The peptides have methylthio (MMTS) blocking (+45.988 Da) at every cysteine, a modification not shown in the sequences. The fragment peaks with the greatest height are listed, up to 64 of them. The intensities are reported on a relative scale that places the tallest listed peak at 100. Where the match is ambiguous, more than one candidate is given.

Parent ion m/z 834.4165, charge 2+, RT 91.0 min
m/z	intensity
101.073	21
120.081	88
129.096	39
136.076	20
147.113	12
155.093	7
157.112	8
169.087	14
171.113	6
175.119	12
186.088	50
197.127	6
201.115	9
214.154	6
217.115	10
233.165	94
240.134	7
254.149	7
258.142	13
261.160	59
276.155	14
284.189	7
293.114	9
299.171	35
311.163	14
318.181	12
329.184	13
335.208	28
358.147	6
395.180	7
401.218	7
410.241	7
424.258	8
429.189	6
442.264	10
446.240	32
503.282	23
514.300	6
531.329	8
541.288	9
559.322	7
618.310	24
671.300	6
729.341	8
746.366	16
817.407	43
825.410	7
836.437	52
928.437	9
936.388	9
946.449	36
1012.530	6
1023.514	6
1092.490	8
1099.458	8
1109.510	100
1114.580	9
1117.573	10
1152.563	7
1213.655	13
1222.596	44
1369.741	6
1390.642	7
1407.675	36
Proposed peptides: {"FLGQIYEAQDNIEK": 0.99}
Mods: none
Chemical formula: C75H114N18O25
Theoretical neutral mass: 1666.8203 Da
Precursor error: -1.1 ppm
Explained intensity: 67%
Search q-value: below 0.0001
Residues the ladder does not order: F1-L2, N11-I12
Annotated peaks: y9 = 1109.510 | a2 = 233.165 | F immonium = 120.081 | b2 = 261.160 | int. GQ = 186.088 | y10 = 1222.596 | y7 = 817.407 | y12 = 1407.675 | y8 = 946.449 | int. LGQ = 299.171 | b4 = 446.240 | y5 = 618.310 | y4 = 503.282 | Y immonium = 136.076 | y6 = 746.366 | y2 = 276.155 | y2-H2O = 258.142 | y1 = 147.113 | b3 = 318.181 | y8-H2O = 928.437 | int. YE = 293.114 | y6-NH3 = 729.341 | a5 = 531.329 | y9-NH3 = 1092.490 | b5 = 559.322 | precursor-H2O^2 = 825.410 | y12-NH3 = 1390.642 | int. LG = 171.113

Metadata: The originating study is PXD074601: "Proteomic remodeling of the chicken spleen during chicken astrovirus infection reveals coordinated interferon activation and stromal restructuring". Material from Gallus gallus was analysed. The study asks how chicken astrovirus infection, linked to white chick syndrome, changes the spleen proteome. Twenty-one-day-old specific-pathogen-free White Leghorn chickens were orally infected with the virus or given PBS, and spleens taken 4 days later were compared by label-free quantitative proteomics and integrated with earlier RNA-seq data. Conditions of this sample: strain: specific-pathogen-free White Leghorn; material: spleen; time: 4 days post-infection. For digestion, trypsin was used. The experiment used Q Exactive as its mass spectrometer.